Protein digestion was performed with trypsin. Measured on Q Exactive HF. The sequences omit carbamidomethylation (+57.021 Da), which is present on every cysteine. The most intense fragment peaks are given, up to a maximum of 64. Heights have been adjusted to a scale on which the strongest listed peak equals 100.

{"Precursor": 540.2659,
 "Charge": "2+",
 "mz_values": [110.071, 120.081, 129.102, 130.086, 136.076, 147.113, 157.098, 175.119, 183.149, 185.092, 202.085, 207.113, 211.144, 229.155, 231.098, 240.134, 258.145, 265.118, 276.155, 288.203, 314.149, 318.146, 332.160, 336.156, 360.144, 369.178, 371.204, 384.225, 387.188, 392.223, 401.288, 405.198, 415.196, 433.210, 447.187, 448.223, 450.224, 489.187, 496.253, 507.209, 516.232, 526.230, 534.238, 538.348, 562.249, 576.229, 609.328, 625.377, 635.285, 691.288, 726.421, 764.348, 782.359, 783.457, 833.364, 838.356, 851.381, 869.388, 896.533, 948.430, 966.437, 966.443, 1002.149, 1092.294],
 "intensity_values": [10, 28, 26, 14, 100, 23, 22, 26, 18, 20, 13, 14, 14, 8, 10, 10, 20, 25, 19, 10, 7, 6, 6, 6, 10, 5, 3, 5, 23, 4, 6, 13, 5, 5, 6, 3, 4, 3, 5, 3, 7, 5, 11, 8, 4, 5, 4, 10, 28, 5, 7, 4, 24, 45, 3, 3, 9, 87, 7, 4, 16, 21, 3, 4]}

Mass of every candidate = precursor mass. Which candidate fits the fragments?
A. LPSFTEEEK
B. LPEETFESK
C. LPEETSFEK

Candidate A, LPSFTEEEK.

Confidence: very high
What each peak is: 147.113 [y1], 276.155 [y2], 405.198 [y3], 534.238 [y4], 635.285 [y5], 318.146 [y5++], 782.359 [y6], 869.388 [y7], 966.443 [y8], 211.144 [b2], 129.102 [y1-H2O], 130.086 [y1-NH3], 258.145 [y2-H2O], 387.188 [y3-H2O], 516.232 [y4-H2O], 764.348 [y6-H2O], 851.381 [y7-H2O], 948.430 [y8-H2O], 183.149 [a2], 157.098 [int(PS-CO)], 185.092 [int(PS)], 231.098 [int(TE)], 314.149 [int(PSF-H2O)], 332.160 [int(PSF)], 336.156 [int(SFT)], 433.210 [int(PSFT)], 507.209 [int(FTEE)], 562.249 [int(PSFTE)], 691.288 [int(PSFTEE)], 120.081 [Imm-F]